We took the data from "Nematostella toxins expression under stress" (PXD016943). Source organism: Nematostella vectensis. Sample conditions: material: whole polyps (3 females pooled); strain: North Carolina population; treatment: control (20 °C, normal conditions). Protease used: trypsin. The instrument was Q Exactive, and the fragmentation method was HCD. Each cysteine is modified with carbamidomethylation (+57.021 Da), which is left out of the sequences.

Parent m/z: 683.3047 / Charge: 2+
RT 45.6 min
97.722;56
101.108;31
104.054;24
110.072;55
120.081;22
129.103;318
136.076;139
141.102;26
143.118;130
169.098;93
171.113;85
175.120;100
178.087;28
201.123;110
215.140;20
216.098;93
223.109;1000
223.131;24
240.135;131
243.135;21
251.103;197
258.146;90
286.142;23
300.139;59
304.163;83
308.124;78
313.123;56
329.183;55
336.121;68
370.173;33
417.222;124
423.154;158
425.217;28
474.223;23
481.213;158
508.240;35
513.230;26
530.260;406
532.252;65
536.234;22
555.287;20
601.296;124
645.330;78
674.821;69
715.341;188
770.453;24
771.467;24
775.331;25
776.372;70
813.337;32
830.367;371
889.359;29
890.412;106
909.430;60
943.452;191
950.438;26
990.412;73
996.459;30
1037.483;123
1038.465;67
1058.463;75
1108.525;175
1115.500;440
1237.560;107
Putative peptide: SYGDIDNAPEER
Estimated probability: 0.99
Elemental formula: C56H84N16O24
Monoisotopic mass: 1364.5844 Da
Intensity explained: 57%
Bond coverage: 9 of 11
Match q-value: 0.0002
Taxon: Nematostella vectensis
Observed mass: 1364.595 Da
Residues the ladder does not order: S1-Y2, P9-E10
Fragment ions: 136.076 is immonium Y | 141.102 is int AP-CO | 169.098 is int AP | 175.120 is y(1) | 223.109 is a(2) | 251.103 is b(2) | 286.142 is int GDI | 304.163 is y(2) | 308.124 is b(3) | 336.121 is int YGD | 423.154 is b(4) | 508.240 is a(5) | 513.230 is y(4)-NH3 | 530.260 is y(4) | 536.234 is b(5) | 601.296 is y(5) | 715.341 is y(6) | 813.337 is y(7)-NH3 | 830.367 is y(7) | 943.452 is y(8) | 1058.463 is y(9) | 1115.500 is y(10)